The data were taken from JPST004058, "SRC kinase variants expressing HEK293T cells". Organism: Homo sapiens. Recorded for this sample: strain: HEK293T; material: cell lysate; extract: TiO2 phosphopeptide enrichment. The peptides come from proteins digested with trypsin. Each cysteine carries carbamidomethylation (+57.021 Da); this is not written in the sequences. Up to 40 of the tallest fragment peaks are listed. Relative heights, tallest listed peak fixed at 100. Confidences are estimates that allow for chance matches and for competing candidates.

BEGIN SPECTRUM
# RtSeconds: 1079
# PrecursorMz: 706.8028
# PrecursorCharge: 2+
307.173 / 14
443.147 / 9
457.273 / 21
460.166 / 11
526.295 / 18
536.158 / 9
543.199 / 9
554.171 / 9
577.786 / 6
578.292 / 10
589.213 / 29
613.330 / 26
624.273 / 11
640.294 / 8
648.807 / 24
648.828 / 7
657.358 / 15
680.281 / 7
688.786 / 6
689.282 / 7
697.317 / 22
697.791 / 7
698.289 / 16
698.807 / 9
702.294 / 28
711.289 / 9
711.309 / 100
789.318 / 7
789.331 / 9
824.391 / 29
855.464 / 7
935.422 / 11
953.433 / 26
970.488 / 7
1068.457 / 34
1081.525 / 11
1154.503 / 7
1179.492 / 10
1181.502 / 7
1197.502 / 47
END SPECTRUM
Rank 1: SQEDEISS(ph)PVNK (very high)
Modified residues: phosphorylation on S8
Formula: C54H90N15O27P
Monoisotopic mass: 1411.5868 Da
Mass error: +3.0 ppm
Share of listed intensity explained: 71%
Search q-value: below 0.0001
Protein: Telomere-associated protein RIF1 (RIF1, Q5UIP0)
Protein positions: 2189-2200
Taxon: Homo sapiens
Neutral mass: 1411.591 Da
Stretches of unproven order: S1-Q2, P9-K12
Peak annotations:
  307.17 y6-H3PO4++
  443.15 b4-NH3
  457.27 y4
  460.17 b4
  526.30 y5-H3PO4
  589.21 b5
  613.33 y6-H3PO4
  624.27 y5
  697.79 p-H2O++
  698.29 p-NH3++
  702.29 b6
  711.31 y6
  789.33 b7
  824.39 y7
  855.46 y8-H3PO4
  935.42 y8-H2O
  953.43 y8
  970.49 y9-H3PO4
  1068.46 y9
  1179.49 y10-H2O
  1197.50 y10